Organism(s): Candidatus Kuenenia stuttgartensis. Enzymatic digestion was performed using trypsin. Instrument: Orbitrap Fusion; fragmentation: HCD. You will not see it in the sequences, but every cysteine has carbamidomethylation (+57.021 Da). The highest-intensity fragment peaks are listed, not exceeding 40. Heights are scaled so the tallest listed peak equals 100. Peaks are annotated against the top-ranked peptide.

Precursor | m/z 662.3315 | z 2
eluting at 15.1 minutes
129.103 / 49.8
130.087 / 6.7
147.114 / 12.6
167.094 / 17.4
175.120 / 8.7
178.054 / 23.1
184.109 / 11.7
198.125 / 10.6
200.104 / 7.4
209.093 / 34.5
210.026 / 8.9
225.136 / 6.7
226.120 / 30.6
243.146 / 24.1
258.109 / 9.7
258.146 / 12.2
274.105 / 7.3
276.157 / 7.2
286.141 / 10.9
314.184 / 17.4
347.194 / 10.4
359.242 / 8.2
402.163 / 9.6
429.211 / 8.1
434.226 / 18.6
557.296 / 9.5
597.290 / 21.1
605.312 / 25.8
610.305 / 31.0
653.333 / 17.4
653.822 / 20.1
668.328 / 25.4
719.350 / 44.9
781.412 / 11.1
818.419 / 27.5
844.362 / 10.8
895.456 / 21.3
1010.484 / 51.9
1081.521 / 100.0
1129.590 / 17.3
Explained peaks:
1081.521	y(10)
1010.484	y(9)
129.103	y(1)-18
226.120	b(2)-17
605.312	y(11)(2+)
668.328	y(6)
243.146	b(2)
895.456	y(8)
597.290	y(5)
653.822	p-17(2+)
434.226	y(4)
653.333	p-18(2+)
314.184	b(3)
147.114	y(1)
258.146	y(2)-18
781.412	y(7)
347.194	y(3)
429.211	b(4)
276.157	y(2)
130.087	y(1)-17
225.136	b(2)-18
Assignment: NKADNLAYSAEK
Match confidence: confident
Mods: none; Molecular formula: C56H90N16O21; Monoisotopic mass: 1322.6466 Da; Explained intensity: 62%; Bond coverage: 11 of 11; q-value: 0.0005; Precursor neutral mass: 1322.648 Da; Stretches of unproven order: none